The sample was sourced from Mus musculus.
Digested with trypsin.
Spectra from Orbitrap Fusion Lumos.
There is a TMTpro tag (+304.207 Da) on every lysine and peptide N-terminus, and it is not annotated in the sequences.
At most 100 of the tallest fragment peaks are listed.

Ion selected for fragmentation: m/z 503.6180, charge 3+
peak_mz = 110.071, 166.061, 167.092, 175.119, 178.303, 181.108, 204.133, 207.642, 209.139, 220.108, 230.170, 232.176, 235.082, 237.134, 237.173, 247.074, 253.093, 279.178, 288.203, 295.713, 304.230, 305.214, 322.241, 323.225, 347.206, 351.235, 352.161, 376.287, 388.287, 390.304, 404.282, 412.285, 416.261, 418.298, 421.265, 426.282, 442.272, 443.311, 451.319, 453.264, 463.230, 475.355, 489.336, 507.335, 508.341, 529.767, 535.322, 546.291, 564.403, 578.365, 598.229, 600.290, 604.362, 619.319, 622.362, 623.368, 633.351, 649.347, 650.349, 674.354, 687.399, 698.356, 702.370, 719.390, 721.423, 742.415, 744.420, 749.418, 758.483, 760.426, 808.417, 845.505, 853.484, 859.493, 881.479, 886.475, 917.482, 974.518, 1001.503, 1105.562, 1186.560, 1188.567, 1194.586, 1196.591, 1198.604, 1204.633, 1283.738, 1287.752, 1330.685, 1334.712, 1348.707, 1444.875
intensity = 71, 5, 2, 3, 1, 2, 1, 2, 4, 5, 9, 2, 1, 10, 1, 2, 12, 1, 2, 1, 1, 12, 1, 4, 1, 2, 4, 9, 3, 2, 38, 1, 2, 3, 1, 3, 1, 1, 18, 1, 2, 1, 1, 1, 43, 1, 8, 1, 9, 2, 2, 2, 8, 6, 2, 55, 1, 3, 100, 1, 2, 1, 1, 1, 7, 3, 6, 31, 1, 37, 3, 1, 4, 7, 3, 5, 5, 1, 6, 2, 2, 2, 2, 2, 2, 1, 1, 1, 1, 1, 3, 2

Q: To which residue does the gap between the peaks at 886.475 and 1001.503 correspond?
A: Gap of 115.028 observed, consistent with residue mass 115.027 for aspartate (D).

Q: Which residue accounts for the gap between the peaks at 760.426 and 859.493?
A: The gap amounts to 99.067; the matching residue is valine (V) at residue mass 99.068.

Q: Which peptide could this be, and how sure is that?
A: VMDVHDGK
Estimated confidence: 99%
Alternatives: nothing close

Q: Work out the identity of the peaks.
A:
mz,ion
110.071,immonium H
209.139,int(VH-28)
237.134,int(VH)
247.074,int(MD)
253.093,int(HD)
305.214,cleaved tag
352.161,int(DVH)
376.287,a1
404.282,b1
451.319,y1
508.341,y2
529.767,b7^2
535.322,b2
623.368,y3
650.349,b3
721.423,a4
742.415,y4-18
749.418,b4
760.426,y4
859.493,y5
886.475,b5
974.518,y6
1001.503,b6
1105.562,y7

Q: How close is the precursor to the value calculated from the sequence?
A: theoretical_mz=503.6177; error=+0.5 ppm.

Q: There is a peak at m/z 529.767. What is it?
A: The identity of the m/z 529.767 peak is b7^2: the first 7 residues (VMDVHDG), charge 2+.

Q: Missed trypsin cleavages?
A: It has none.